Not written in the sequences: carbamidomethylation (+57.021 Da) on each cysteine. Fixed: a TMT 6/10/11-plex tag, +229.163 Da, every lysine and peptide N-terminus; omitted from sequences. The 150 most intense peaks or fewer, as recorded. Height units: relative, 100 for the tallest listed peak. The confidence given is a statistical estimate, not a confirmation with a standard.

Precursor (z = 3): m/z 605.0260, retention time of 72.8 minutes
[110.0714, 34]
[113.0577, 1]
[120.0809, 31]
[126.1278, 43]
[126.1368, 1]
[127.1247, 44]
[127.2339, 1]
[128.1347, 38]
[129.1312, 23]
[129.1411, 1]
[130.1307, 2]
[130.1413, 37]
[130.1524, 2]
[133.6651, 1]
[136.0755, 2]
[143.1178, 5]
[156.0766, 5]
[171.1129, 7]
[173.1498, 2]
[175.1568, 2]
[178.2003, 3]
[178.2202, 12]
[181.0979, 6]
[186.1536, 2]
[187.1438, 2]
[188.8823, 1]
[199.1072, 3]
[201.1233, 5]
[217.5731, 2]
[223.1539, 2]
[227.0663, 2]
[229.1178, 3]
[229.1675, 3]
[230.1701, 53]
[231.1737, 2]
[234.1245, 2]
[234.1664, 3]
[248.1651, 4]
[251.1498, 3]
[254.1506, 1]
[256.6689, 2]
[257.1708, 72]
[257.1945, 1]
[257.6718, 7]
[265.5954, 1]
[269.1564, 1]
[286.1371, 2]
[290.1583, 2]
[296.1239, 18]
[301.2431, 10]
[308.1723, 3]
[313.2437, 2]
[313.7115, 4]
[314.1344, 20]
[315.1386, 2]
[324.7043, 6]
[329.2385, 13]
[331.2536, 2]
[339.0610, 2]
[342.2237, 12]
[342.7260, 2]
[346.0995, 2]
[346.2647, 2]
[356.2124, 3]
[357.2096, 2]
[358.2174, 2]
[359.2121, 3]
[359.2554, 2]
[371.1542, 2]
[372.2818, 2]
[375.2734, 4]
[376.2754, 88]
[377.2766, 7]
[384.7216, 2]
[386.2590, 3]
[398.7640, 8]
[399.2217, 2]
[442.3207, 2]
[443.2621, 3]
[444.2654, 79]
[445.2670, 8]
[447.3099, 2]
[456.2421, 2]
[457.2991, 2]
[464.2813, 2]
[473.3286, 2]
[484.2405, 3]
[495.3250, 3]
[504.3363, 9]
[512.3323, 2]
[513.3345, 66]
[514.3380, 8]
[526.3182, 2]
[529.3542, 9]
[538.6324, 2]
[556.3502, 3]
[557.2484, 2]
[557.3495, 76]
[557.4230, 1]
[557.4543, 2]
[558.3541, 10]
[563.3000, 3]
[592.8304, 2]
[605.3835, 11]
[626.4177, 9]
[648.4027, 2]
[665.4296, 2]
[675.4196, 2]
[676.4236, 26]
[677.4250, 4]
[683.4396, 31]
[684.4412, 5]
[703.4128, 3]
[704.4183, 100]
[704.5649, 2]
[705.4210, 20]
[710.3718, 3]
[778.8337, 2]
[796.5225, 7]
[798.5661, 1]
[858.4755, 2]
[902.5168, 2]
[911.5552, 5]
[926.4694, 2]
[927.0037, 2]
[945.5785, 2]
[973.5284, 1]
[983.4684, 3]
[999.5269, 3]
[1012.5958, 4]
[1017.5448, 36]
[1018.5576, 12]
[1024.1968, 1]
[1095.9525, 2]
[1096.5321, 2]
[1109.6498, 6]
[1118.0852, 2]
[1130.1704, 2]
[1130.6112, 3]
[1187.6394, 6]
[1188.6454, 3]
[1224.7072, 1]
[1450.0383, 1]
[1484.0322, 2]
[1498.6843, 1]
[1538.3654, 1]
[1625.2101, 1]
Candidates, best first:
* VDLFPTDIGLHK | 0.99
PTMs: only the fixed ones
Molecular formula: C79[13C]8H139N17[15N]2O22
Calculated mass: 1812.0551 Da
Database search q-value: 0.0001
Taxon: Mus musculus
Neutral mass: 1812.056 Da
Order not shown by the fragments: none
Peak identities: 110.0714 -> imm. H | 120.0809 -> imm. F | 126.1278 -> reporter | 126.1368 -> reporter | 127.1247 -> reporter | 128.1347 -> reporter | 129.1312 -> reporter | 129.1411 -> reporter | 130.1307 -> reporter | 130.1413 -> reporter | 143.1178 -> internal IG-28 | 171.1129 -> internal IG | 181.0979 -> internal PT-18 | 199.1072 -> internal PT | 201.1233 -> internal DL-28 | 223.1539 -> internal LH-28 | 229.1178 -> internal DL | 230.1701 -> whole tag | 231.1737 -> whole tag isotope | 251.1498 -> internal LH | 257.1708 -> y_2^2+ | 257.6718 -> y_2^2+ isotope | 286.1371 -> internal DIG | 296.1239 -> internal PTD-18 | 301.2431 -> a_1 | 308.1723 -> internal GLH | 313.7115 -> y_3^2+ | 314.1344 -> internal PTD | 315.1386 -> internal PTD isotope | 329.2385 -> b_1 | 342.2237 -> y_4^2+ | 342.7260 -> y_4^2+ isotope | 376.2754 -> y_1 | 377.2766 -> y_1 isotope | 398.7640 -> y_5^2+ | 399.2217 -> internal DIGL | 444.2654 -> b_2 | 445.2670 -> b_2 isotope | 484.2405 -> internal PTDIG | 495.3250 -> y_2-18 | 513.3345 -> y_2 | 514.3380 -> y_2 isotope | 529.3542 -> a_3 | 557.3495 -> b_3 | 558.3541 -> b_3 isotope | 626.4177 -> y_3 | 665.4296 -> y_4-18 | 676.4236 -> a_4 | 677.4250 -> a_4 isotope | 683.4396 -> y_4 | 684.4412 -> y_4 isotope | 704.4183 -> b_4 | 705.4210 -> b_4 isotope | 796.5225 -> y_5 | 902.5168 -> b_6 | 911.5552 -> y_6 | 999.5269 -> b_7-18 | 1012.5958 -> y_7 | 1017.5448 -> b_7 | 1109.6498 -> y_8 | 1187.6394 -> b_9 | 1188.6454 -> b_9 isotope

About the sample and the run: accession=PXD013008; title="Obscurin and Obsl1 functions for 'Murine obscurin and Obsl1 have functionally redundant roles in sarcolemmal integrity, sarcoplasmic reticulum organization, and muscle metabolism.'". The analysed material came from Mus musculus. Cleavage enzyme: trypsin. Instrument used: LTQ Orbitrap Elite. Fragmentation used: HCD.